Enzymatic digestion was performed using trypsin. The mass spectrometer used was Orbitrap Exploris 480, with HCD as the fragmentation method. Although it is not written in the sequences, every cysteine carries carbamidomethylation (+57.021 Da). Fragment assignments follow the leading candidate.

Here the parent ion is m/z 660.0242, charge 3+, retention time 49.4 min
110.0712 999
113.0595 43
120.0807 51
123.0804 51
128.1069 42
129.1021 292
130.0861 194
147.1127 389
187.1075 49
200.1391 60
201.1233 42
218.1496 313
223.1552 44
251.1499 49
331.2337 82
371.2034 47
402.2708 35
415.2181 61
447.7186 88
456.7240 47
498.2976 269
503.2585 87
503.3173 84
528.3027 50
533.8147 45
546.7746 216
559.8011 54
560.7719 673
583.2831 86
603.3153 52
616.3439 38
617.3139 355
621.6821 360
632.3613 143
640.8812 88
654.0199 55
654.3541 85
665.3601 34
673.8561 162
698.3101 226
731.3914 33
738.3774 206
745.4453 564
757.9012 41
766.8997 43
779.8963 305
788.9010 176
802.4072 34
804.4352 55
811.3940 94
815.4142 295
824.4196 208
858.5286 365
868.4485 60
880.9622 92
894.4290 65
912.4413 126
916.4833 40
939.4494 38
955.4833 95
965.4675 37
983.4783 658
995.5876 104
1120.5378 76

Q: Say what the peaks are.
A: 110.0712 [H immonium], 560.7719 [b10^2], 983.4783 [b9], 745.4453 [y7], 147.1127 [y1], 858.5286 [y8], 621.6821 [y17^3], 617.3139 [b11^2], 218.1496 [y2], 779.8963 [b14-H2O^2], 815.4142 [b15-H2O^2], 129.1021 [y1-H2O], 498.2976 [y9^2], 698.3101 [b6], 824.4196 [b15^2], 738.3774 [b13^2], 130.0861 [y1-NH3], 788.9010 [b14^2], 673.8561 [b12^2], 632.3613 [y6], 912.4413 [b8], 995.5876 [y9], 955.4833 [a9], 811.3940 [b7], 880.9622 [b16^2], 447.7186 [b8-H2O^2], 640.8812 [y12^2], 583.2831 [b5], 654.3541 [p-NH3^3], 503.3173 [y5], 331.2337 [y3], 1120.5378 [b10], 894.4290 [b8-H2O], 415.2181 [int. IETA], 200.1391 [y2-H2O], 804.4352 [y15^2], 654.0199 [p-H2O^3], 187.1075 [a2], 251.1499 [int. HI], 371.2034 [b3], 456.7240 [b8^2], 533.8147 [y10^2], 223.1552 [int. HI-CO], 201.1233 [y2-NH3], 916.4833 [b17^2], 965.4675 [b9-H2O], 402.2708 [y4]

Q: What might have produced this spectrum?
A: DVRPDDLTAHIIETALAK, 99%